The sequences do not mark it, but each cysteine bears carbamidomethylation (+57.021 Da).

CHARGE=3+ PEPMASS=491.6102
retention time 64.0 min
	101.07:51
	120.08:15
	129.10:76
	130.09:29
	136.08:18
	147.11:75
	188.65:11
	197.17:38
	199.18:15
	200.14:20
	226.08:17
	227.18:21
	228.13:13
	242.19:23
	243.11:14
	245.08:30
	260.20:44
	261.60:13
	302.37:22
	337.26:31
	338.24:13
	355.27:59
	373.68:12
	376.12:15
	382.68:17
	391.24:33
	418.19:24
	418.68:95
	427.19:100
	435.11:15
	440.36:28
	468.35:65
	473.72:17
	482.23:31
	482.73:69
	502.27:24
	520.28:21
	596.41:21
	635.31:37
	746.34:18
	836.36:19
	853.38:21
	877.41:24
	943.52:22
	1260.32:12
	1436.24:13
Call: KLLIQNQDEMLK (85%) / KILIQNQDEMIK (15%)
The sequence fits with Ile and with Leu.
Molecular formula: C64H113N17O20S; Theoretical neutral mass: 1471.8069 Da; Error: +1.3 ppm; Explained intensity: 49%; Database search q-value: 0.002; Termini: one end was not made by the enzyme; Residues the ladder does not order: K1-L2, N6-Q7
Fragment assignments for the first candidate: 101.07 is imm Q, 129.10 is y1-H2O, 130.09 is y1-NH3, 147.11 is y1, 242.19 is b2, 260.20 is y2, 337.26 is b3-H2O, 338.24 is b3-NH3, 355.27 is b3, 376.12 is internal DEM, 391.24 is y3, 440.36 is a4, 468.35 is b4, 502.27 is y4-H2O, 520.28 is y4, 596.41 is b5, 635.31 is y5, 746.34 is y6-NH3, 877.41 is y7

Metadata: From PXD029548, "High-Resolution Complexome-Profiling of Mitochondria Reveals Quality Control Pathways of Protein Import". Organism: Saccharomyces cerevisiae. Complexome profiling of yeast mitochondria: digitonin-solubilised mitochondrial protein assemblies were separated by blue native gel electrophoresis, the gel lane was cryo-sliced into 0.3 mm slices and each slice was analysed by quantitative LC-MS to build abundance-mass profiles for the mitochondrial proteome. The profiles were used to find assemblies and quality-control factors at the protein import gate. Experimental condition: material: isolated mitochondria; extract: digitonin-solubilised protein complexes, blue native gel slice; fraction: gel slice 113. Proteins were subjected to digestion with trypsin. Instrument | Orbitrap Exploris 480.